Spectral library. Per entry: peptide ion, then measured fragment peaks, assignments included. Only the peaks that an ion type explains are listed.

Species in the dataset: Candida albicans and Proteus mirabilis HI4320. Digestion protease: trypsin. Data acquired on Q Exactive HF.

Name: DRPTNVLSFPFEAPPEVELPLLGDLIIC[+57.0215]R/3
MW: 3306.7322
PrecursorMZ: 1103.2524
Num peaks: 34
120.081 78 F immonium
133.043 23 C(cam) immonium
175.119 28 y1
286.138 8 internal LGD
324.156 41 internal PPE
326.171 11 internal PEV
335.146 9 y2
374.171 29 internal PFE
414.232 8 internal NVLS
423.226 34 internal PPEV
445.208 10 internal PFEA
448.239 12 y3
455.212 13 internal PEVE
496.276 8 internal PLLGD
552.263 48 internal PPEVE
665.349 27 b6-H2O
674.402 36 y5
683.344 13 b6
796.424 12 b7
846.450 32 y7
865.452 16 b8-H2O
883.462 21 b8
917.503 13 y16++
959.528 25 y8
1030.537 31 b9
1072.630 8 y9
1169.671 100 y10
1282.745 14 y11
1375.703 9 a12
1403.701 36 b12
1411.777 13 y12
1474.731 44 b13
1736.956 19 y15
1833.995 8 y16
Reliability: 99%

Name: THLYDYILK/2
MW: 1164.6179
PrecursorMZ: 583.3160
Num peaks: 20
129.103 81 y1-H2O
130.087 50 y1-NH3
136.076 98 Y immonium
147.113 68 y1
211.122 10 a2
221.103 17 b2-H2O
239.114 100 b2
242.188 7 y2-H2O
260.197 42 y2
352.197 35 b3
392.183 49 internal LYD
442.161 19 internal YDY
505.268 9 internal DYIL
515.264 7 b4
536.351 9 y4
555.244 13 internal LYDY
630.287 26 b5
793.346 9 b6
814.443 11 y6
927.514 7 y7
Reliability: 99%